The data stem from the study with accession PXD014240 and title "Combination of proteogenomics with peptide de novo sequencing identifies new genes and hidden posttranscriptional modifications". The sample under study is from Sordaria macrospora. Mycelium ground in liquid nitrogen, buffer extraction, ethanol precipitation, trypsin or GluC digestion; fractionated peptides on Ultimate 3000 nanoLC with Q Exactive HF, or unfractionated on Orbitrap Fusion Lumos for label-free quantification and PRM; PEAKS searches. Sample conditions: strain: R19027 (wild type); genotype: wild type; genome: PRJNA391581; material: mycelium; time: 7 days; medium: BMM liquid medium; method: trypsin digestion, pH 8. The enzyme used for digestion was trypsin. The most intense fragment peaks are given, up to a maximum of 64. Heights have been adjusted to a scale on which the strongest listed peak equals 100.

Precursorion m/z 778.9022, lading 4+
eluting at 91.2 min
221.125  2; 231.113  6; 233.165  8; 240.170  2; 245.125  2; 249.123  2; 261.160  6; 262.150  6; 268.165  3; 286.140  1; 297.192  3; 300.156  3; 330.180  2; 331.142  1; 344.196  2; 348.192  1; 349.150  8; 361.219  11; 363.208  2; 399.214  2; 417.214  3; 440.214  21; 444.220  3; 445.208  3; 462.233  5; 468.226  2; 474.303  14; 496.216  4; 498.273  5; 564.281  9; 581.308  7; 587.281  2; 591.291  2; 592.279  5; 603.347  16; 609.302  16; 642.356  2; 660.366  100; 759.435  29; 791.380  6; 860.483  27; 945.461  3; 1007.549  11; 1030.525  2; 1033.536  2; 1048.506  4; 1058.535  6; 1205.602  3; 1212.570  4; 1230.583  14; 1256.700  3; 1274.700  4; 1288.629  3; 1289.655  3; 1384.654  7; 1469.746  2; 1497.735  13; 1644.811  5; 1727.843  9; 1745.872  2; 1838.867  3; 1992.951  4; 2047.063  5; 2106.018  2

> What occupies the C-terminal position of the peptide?
Arginine (R).

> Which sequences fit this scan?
{"LFSNFPGGLDPANVNHGTPGIFTVGELVSR": "99%"}

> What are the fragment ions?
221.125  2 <?>; 231.113  6 <FT-H2O internal>; 233.165  8 <a2>; 240.170  2 <?>; 245.125  2 <y2-NH3>; 249.123  2 <FT internal>; 261.160  6 <b2>; 262.150  6 <y2>; 268.165  3 <PGI internal>; 286.140  1 <GLD internal>; 297.192  3 <?>; 300.156  3 <GEL internal>; 330.180  2 <b3-H2O>; 331.142  1 <FSN-H2O internal>; 344.196  2 <y3-NH3>; 348.192  1 <b3>; 349.150  8 <FSN internal>; 361.219  11 <y3>; 363.208  2 <?>; 399.214  2 <?>; 417.214  3 <?>; 440.214  21 <PGGLD internal>; 444.220  3 <b4-H2O>; 445.208  3 <b4-NH3>; 462.233  5 <b4>; 468.226  2 <?>; 474.303  14 <y4>; 496.216  4 <FSNF internal>; 498.273  5 <?>; 564.281  9 <?>; 581.308  7 <a5>; 587.281  2 <?>; 591.291  2 <b5-H2O>; 592.279  5 <b5-NH3>; 603.347  16 <y5>; 609.302  16 <b5>; 642.356  2 <y6-H2O>; 660.366  100 <y6>; 759.435  29 <y7>; 791.380  6 <?>; 860.483  27 <y8>; 945.461  3 <?>; 1007.549  11 <y9>; 1030.525  2 <?>; 1033.536  2 <?>; 1048.506  4 <b10>; 1058.535  6 <?>; 1205.602  3 <?>; 1212.570  4 <?>; 1230.583  14 <?>; 1256.700  3 <y12-H2O>; 1274.700  4 <y12>; 1288.629  3 <?>; 1289.655  3 <?>; 1384.654  7 <?>; 1469.746  2 <b29++>; 1497.735  13 <?>; 1644.811  5 <?>; 1727.843  9 <?>; 1745.872  2 <?>; 1838.867  3 <b18>; 1992.951  4 <b20>; 2047.063  5 <y20-H2O>; 2106.018  2 <b21>